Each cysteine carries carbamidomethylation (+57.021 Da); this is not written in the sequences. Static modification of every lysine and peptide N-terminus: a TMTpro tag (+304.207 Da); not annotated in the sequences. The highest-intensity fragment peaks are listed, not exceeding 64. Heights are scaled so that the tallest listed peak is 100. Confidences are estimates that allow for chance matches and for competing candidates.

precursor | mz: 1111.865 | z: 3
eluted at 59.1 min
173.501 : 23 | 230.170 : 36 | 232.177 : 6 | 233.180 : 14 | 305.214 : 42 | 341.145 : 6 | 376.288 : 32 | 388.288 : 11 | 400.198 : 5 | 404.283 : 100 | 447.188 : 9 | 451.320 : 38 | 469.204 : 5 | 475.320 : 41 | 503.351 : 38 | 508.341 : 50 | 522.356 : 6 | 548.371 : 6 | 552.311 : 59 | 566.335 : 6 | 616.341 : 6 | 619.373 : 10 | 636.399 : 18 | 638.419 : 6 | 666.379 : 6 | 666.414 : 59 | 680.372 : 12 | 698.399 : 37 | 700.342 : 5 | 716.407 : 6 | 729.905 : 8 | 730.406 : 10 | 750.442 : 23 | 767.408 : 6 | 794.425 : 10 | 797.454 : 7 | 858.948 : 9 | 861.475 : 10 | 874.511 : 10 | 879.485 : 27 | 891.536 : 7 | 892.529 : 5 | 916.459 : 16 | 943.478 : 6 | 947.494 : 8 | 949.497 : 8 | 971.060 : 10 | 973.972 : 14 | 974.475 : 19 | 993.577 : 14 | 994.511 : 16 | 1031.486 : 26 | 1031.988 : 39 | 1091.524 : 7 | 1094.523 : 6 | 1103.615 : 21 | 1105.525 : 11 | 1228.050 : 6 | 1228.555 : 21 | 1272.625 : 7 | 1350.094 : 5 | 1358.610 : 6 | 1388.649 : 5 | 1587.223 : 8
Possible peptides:
1. VAPYRPDQQVEEDDDFMDENQGK (prob. 99%)
Monoisotopic mass: 3332.5752 Da
Matched intensity: 63%
Bond coverage: 18 of 22
Stretches of unproven order: P3-R5, P6-D7, F16-M17
What each peak is: 451.320 (y_1+) | 508.341 (y_2+) | 636.399 (y_3+) | 750.442 (y_4+) | 879.485 (y_5+) | 994.511 (y_6+) | 1272.625 (y_8+) | 404.283 (b_1+) | 475.320 (b_2+) | 891.536 (b_5+) | 1103.615 (b_7+) | 552.311 (b_7++) | 616.341 (b_8++) | 680.372 (b_9++) | 729.905 (b_10++) | 794.425 (b_11++) | 858.948 (b_12++) | 916.459 (b_13++) | 973.972 (b_14++) | 1031.486 (b_15++) | 1228.050 (b_18++) | 619.373 (y_3-NH3+) | 861.475 (y_5-H2O+) | 874.511 (b_5-NH3+) | 376.288 (a_1+) | 341.145 (PDQ internal) | 469.204 (PDQQ internal) | 305.214 (cleaved tag) | 730.406 (b_10++ isotope) | 974.475 (b_14++ isotope) | 1031.988 (b_15++ isotope)

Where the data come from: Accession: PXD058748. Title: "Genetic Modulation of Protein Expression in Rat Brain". Sample species: Rattus norvegicus. Conditions of this sample: material: whole brain. The proteins underwent trypsin digestion. Mass spectrometer Orbitrap Fusion, fragmentation HCD.